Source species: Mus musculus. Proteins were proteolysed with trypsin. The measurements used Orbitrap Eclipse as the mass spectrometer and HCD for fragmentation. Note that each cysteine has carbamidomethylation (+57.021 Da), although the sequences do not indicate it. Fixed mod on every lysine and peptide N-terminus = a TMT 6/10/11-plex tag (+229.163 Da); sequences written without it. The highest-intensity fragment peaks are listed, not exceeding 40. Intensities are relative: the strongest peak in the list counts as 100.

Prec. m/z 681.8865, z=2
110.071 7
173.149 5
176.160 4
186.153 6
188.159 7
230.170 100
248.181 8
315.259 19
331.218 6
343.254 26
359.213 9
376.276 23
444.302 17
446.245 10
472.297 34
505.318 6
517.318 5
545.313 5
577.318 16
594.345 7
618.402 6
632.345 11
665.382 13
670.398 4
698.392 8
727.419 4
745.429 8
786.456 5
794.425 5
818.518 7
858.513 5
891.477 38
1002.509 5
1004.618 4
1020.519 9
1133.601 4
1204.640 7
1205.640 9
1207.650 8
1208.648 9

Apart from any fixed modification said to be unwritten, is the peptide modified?
Yes, the peptide carries dioxidation on W6.

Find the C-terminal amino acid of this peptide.
It is lysine (K).

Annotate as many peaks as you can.
m/z 376.276: y1
m/z 594.345: y2
m/z 665.382: y3
m/z 794.425: y4
m/z 891.477: y5
m/z 446.245: y5++
m/z 1020.519: y6
m/z 343.254: b1
m/z 472.297: b2
m/z 698.392: b4
m/z 577.318: y2-NH3
m/z 1002.509: y6-H2O
m/z 315.259: a1
m/z 444.302: a2
m/z 670.398: a4
m/z 230.170: intact tag

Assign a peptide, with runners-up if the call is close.
#1 LEPEAW[Dioxidation]K: 0.90

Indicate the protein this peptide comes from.
Phosphatidylinositol transfer protein alpha isoform (Pitpna, P53810), residues 129 to 135.

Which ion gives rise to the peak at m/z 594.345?
The signal at m/z 594.345 corresponds to y2, namely the last 2 residues (WK), charge 1+.